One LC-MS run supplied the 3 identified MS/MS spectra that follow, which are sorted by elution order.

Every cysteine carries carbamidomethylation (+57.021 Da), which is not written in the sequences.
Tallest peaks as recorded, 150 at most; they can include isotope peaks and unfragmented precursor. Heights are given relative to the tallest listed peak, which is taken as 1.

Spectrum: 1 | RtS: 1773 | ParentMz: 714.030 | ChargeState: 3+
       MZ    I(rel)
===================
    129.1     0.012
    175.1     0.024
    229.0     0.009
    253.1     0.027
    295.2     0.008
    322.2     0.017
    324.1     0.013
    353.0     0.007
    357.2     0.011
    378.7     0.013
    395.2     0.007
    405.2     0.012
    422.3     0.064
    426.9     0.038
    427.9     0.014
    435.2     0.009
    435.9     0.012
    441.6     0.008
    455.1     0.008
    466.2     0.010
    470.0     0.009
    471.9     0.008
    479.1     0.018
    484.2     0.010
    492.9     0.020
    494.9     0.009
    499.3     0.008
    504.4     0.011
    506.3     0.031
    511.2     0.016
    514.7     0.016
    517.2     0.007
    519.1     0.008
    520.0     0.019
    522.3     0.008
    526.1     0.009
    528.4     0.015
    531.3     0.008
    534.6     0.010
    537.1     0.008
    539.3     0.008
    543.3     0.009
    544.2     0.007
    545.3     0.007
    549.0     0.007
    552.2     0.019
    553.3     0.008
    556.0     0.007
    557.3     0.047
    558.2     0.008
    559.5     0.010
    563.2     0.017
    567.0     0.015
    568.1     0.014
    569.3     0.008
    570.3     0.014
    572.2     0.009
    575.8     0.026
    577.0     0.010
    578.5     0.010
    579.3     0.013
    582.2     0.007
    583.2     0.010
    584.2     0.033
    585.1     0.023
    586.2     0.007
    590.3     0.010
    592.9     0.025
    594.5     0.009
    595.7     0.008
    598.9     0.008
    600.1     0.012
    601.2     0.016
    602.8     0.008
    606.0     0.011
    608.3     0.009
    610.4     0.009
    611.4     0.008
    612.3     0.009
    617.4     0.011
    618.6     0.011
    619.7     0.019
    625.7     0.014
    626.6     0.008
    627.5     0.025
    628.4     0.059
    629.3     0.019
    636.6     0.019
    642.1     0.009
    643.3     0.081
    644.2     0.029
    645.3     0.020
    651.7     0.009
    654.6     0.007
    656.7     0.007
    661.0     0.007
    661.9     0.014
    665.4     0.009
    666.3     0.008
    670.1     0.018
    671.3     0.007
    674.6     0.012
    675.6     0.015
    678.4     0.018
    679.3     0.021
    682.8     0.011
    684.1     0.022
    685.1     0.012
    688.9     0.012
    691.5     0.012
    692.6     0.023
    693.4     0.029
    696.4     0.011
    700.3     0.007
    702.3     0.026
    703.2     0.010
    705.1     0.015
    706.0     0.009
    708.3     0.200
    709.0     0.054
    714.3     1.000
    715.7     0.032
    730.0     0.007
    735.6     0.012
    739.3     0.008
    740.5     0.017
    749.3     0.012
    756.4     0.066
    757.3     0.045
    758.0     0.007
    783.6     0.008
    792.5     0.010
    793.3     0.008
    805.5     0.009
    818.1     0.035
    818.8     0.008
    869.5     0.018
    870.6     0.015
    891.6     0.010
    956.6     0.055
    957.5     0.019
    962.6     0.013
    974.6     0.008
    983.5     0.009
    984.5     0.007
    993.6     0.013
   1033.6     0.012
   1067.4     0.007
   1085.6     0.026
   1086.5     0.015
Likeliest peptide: RAEAEAKNNAESLIHTTER (prob. 99%)
Modifications: none
Neutral mass: 2139.068 Da
Labelled peaks: 708.3: precursor-H2O^3, 643.3: y(5), 628.4: b(6), 956.6: y(8), 557.3: b(5), 818.1: b(15)^2, 506.3: y(4), 644.2: y(5) iso1, 1085.6: y(9), 592.9: b(11)^2, 175.1: y(1), 492.9: b(9)^2, 636.6: b(12)^2, 957.5: y(8) iso1, 629.3: b(6) iso1, 869.5: y(7), 322.2: y(5)^2, 740.5: b(14)-H2O^2, 1086.5: y(9) iso1, 405.2: y(3), 129.1: a(1), 357.2: b(3), 558.2: b(5) iso1

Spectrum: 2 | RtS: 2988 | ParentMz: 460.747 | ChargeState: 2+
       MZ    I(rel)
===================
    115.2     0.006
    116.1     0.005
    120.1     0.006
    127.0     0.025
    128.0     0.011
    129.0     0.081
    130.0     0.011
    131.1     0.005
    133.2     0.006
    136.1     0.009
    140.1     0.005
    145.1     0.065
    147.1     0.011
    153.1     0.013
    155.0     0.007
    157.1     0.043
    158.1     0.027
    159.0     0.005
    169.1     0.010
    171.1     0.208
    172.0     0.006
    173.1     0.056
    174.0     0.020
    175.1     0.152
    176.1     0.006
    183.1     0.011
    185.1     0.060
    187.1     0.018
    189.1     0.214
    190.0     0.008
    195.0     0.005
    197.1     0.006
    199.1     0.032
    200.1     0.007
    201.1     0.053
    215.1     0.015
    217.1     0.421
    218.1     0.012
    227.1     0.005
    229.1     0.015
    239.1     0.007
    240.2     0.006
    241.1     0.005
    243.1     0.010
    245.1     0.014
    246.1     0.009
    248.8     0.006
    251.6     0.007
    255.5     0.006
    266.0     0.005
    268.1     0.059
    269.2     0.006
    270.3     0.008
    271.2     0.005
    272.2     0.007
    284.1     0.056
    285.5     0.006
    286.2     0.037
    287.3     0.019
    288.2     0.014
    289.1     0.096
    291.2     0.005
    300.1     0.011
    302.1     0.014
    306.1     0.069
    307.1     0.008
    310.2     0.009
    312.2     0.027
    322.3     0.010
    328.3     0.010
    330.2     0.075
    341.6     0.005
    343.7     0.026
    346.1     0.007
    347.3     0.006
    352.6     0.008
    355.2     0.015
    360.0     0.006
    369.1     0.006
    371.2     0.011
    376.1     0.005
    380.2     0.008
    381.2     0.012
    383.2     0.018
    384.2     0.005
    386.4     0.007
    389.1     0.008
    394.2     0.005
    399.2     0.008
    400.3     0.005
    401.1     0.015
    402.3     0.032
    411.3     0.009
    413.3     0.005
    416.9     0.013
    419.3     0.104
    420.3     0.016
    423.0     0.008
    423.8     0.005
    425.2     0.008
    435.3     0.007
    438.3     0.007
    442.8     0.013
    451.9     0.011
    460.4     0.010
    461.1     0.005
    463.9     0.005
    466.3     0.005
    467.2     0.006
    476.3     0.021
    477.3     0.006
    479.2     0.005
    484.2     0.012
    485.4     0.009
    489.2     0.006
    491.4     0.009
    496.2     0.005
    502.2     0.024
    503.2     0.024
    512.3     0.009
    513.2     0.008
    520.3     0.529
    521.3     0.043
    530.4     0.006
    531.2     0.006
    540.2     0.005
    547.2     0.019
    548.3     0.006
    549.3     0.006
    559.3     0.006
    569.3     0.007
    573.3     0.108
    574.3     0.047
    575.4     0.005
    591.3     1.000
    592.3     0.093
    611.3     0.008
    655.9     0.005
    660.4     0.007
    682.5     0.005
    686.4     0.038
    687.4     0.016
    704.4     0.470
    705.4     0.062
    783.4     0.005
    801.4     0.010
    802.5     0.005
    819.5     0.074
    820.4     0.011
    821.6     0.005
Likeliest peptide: TDIATIMR (prob. 99%)
Modifications: none
Neutral mass: 919.479 Da
Labelled peaks: 591.3: y(5), 520.3: y(4), 704.4: y(6), 217.1: b(2), 189.1: a(2), 175.1: y(1), 573.3: y(5)-H2O, 419.3: y(3), 289.1: y(2)-NH3, 592.3: y(5) iso1, 330.2: b(3), 819.5: y(7), 306.1: y(2), 705.4: y(6) iso1, 157.1: y(1)-H2O, 521.3: y(4) iso1, 686.4: y(6)-H2O, 402.3: y(3)-NH3, 199.1: b(2)-H2O, 312.2: b(3)-H2O, 502.2: b(5), 687.4: y(6)-H2O iso1, 420.3: y(3) iso1, 820.4: y(7) iso1

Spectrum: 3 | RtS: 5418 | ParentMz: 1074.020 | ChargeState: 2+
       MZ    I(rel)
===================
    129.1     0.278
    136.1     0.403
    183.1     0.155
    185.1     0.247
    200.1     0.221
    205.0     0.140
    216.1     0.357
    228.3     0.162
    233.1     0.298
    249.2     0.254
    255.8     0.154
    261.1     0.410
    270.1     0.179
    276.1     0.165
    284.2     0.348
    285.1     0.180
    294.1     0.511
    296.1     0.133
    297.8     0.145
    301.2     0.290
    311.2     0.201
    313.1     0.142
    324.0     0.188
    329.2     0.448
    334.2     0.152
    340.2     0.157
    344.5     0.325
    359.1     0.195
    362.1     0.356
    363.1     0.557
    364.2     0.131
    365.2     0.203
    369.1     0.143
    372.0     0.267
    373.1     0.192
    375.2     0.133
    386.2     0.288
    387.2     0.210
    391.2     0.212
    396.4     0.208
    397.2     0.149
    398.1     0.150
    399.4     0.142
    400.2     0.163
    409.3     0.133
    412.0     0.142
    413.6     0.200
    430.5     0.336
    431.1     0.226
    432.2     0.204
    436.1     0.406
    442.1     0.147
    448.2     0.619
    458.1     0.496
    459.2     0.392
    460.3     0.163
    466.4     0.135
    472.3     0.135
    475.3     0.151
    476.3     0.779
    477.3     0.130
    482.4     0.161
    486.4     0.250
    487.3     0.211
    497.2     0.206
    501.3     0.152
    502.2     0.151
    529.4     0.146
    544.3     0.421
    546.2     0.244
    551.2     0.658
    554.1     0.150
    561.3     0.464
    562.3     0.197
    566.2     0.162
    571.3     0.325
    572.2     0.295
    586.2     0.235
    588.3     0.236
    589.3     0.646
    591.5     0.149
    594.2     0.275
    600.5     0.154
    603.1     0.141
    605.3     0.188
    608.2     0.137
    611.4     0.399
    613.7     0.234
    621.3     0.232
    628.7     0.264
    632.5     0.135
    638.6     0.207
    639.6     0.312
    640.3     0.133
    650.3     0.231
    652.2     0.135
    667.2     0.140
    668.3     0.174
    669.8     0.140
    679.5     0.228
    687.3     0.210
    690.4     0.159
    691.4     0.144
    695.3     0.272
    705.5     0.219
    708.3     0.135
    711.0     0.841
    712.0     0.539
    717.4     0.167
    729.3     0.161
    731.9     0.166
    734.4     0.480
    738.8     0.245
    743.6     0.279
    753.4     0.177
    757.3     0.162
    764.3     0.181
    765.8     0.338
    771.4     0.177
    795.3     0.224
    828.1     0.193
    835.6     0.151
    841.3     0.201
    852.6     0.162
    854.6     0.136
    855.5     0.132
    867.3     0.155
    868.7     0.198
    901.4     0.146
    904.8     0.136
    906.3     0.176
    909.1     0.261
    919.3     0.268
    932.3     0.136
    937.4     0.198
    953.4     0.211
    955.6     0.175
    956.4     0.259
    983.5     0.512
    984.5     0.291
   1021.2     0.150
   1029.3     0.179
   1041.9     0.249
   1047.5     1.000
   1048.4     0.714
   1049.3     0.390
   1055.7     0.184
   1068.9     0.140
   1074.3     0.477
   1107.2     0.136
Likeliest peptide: IFTNLYGYQPWNVDAAM(ox)K (prob. 99%)
Modifications: oxidation on M17
Neutral mass: 2146.025 Da
Labelled peaks: 1047.5: y(9), 476.3: b(4), 1048.4: y(9) iso1, 551.2: y(5), 589.3: b(5), 448.2: a(4), 294.1: y(2), 458.1: b(4)-H2O, 734.4: b(6)-H2O, 561.3: a(5), 261.1: b(2), 436.1: y(4), 136.1: imm(Y), 362.1: b(3), 571.3: b(5)-H2O, 233.1: a(2), 129.1: y(1)-H2O, 650.3: y(6), 365.2: y(3), 764.3: y(7), 276.1: y(2)-H2O, 334.2: a(3), 477.3: b(4) iso1

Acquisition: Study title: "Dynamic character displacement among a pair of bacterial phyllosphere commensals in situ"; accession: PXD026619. The study's record names Rhizobium sp. Leaf68 and Sphingomonas sp. Leaf257. Cell pellets lysed in urea with sonication, reduced, alkylated, trypsin digested, C18 desalted; analysed by nanoUPLC on Orbitrap Fusion Tribrid, 3% ACN/0.1% FA resolubilization. Enzymatic digestion was performed using trypsin. MS/MS on Orbitrap Fusion, fragmentation by HCD. The fragment scans are low resolution (about ±0.5 m/z).